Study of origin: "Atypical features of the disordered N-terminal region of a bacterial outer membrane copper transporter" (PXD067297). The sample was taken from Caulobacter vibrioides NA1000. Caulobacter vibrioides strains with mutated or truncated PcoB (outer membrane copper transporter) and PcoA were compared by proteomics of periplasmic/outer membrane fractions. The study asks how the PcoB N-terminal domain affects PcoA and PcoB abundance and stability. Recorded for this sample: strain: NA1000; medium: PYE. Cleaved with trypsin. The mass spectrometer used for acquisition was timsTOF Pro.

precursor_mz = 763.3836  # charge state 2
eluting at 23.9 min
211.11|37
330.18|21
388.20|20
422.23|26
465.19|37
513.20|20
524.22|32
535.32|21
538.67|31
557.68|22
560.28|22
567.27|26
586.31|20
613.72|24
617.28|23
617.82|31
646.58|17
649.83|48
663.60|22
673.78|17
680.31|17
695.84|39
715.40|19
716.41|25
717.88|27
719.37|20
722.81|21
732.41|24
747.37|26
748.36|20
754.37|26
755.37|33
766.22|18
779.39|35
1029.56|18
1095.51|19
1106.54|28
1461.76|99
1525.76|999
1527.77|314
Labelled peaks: 422.23 = y(4), 535.32 = y(5) +I, 779.39 = y(7) +PM[Oxidation], 747.37 = b(7), 715.40 = y(7)-CH4SO, 1029.56 = y(10)-CH4SO, 567.27 = y(11)-NH3^2, 211.11 = b(2)-H2O, 719.37 = a(7), 754.37 = parent-H2O^2, 1525.76 = parent
Putative peptide: EVFGDKAPM[Oxidation]ISSTK
Conf.: 60%
Runners-up: anything else [40%]
Measured neutral mass: 1524.753 Da